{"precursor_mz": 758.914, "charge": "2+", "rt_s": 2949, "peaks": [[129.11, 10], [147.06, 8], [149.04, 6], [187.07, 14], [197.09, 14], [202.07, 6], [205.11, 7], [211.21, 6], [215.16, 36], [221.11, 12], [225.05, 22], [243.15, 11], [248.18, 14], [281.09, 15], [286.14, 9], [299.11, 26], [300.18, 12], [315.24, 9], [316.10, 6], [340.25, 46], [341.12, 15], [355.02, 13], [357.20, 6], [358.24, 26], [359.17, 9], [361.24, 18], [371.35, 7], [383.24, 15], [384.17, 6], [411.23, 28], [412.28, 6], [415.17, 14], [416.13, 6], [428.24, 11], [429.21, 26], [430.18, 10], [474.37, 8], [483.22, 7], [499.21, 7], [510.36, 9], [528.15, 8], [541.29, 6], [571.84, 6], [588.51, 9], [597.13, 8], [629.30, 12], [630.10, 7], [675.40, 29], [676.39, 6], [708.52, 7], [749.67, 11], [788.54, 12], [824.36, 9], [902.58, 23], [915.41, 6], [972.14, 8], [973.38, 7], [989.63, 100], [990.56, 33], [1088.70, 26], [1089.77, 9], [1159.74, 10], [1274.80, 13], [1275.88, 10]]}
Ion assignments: 147.06 is y1 +K, 248.18 is y2 +T, 361.24 is y3 +I, 474.37 is y4 +L, 588.51 is y5 +N, 675.40 is y6 +S, 788.54 is y7 +I, 902.58 is y8 +N, 989.63 is y9 +S, 1088.70 is y10 +V, 1159.74 is y11 +A, 1274.80 is y12 +D, 243.15 is b2 +EL, 358.24 is b3 +D, 429.21 is b4 +A, 129.11 is y1-H2O, 340.25 is b3-H2O, 411.23 is b4-H2O, 510.36 is b5-H2O, 824.36 is b8-H2O, 215.16 is a2, 359.17 is b3 M+1, 412.28 is b4-H2O M+1, 430.18 is b4 M+1, 676.39 is y6 M+1, 990.56 is y9 M+1, 1089.77 is y10 M+1, 1275.88 is y12 M+1
Shortlist:
1) ELDAVSNISNLITK	99%
Elemental formula: C65H113N17O24
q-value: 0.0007
Termini: one end was not made by the enzyme
Order taken from the database: E1-L2

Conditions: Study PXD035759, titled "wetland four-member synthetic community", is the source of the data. Sample conditions: organism: Ruminiclostridium cellulolyticum + Desulfovibrio vulgaris + Methanospirillum hungatei + Methanosaeta concilii; strain: H10 + Hildenborough + JF-1 + GP6; material: cells (quad-culture cell pellet); medium: modified VM medium with 10 g/L cellulose. The protease here was trypsin. Mass spectrometer: LTQ Orbitrap Elite. Fragmentation method: HCD. The fragment scans are low resolution (about ±0.5 m/z).